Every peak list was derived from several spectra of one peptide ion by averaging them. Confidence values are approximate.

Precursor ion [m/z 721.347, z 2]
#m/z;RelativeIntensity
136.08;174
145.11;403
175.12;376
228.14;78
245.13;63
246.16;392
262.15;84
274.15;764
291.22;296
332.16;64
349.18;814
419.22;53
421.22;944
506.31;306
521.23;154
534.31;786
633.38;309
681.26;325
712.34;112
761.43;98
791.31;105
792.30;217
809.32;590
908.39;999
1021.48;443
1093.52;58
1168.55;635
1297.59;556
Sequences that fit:
1) [iTRAQ4plex]-EFIVQC[Carbamidomethyl]GDSSR: 99%
Mods: an iTRAQ 4-plex tag on the N-terminus and carbamidomethylation on C6 | Chemical formula: C57[13C]3H96N17[15N]O21S | Monoisotopic mass: 1440.6789 Da | Backbone bonds with an ion: 9 of 10
Peak assignments:
  145.11 cleaved tag
  175.12 y1
  228.14 int(VQ)
  245.13 y2-NH3
  246.16 a1
  262.15 y2
  274.15 b1
  332.16 y3-NH3
  349.18 y3
  421.22 b2
  506.31 a3
  521.23 y5
  534.31 b3
  633.38 b4
  681.26 y6
  712.34 precursor-H2O²⁺
  761.43 b5
  791.31 y7-H2O
  792.30 y7-NH3
  809.32 y7
  908.39 y8
  1021.48 y9
  1093.52 b8
  1168.55 y10

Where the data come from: Sample organism: Plasmodium falciparum. Peptide fragmentation: HCD.